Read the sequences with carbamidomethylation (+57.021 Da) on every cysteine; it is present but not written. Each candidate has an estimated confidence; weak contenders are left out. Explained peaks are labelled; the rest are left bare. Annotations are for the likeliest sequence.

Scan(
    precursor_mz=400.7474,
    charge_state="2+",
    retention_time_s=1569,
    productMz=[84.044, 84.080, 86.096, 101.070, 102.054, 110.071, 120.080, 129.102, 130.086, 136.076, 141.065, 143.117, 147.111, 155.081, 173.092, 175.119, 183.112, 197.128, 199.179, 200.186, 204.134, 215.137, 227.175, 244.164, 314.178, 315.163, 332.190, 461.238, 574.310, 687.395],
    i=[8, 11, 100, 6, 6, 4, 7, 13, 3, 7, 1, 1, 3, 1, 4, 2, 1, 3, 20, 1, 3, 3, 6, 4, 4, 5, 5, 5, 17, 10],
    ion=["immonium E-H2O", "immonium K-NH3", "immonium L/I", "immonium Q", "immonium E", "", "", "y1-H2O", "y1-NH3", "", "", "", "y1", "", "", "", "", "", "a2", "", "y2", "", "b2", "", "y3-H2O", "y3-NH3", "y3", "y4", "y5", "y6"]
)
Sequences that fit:
1) ILLEQGK, 0.95
Theoretical neutral mass: 799.4804 Da; Observed mass: 799.480 Da

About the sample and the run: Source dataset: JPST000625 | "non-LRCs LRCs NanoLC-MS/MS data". Derived from Mus musculus. Conditions of this sample: material: neural progenitor cells (CD133+CD24–), lateral ganglionic eminence; genotype: Tet-on H2B-GFP transgenic; treatment: doxycycline pulse at E9.5; time: embryonic day 17.5. The proteins had been digested by trypsin. The data come from Q Exactive.